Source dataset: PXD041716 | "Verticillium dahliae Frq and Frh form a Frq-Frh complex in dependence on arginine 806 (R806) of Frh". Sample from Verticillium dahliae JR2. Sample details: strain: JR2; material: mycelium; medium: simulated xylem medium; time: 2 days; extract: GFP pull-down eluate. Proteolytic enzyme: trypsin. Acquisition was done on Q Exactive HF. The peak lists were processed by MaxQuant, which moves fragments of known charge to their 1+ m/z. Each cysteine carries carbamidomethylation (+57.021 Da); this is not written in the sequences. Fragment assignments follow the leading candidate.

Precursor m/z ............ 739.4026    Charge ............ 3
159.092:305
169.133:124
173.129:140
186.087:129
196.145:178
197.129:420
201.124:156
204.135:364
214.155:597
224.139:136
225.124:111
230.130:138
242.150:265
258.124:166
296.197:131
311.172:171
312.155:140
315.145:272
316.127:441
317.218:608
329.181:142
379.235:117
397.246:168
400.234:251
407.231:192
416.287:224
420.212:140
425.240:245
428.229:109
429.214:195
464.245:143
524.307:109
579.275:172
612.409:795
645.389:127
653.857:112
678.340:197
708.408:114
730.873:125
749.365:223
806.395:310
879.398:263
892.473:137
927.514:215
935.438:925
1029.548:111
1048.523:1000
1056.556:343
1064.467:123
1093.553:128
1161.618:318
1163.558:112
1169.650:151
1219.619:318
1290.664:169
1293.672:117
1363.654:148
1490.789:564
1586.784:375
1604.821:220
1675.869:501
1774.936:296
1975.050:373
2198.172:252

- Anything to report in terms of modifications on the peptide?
  No, none.

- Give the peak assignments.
  204.135 [y2], 317.218 [y3], 416.287 [y4], 612.409 [y6], 927.514 [y9], 1056.556 [y10], 1169.650 [y11], 653.857 [y12^2], 1490.789 [y14], 1675.869 [y16], 1774.936 [y17], 1975.050 [y19], 242.150 [b2], 329.181 [b3], 224.139 [b2-H2O], 225.124 [b2-NH3], 311.172 [b3-H2O], 312.155 [b3-NH3], 425.240 [b4-NH3], 524.307 [b5-NH3], 708.408 [b7-H2O], 1029.548 [b10-H2O], 1586.784 [b15-H2O], 214.155 [a2], 169.133 [PV-CO internal], 173.129 [LS-CO internal], 186.087 [AN internal], 197.129 [PV internal], 201.124 [LS internal], 296.197 [PVV internal]

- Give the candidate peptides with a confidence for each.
    QLSLVANPSHLEAEDPVVLGK	99%

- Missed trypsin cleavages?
  Missed cleavages: none.

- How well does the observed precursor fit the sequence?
  Error +0.5 ppm vs. calculated m/z 739.4022.

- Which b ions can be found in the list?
  b2 and b3.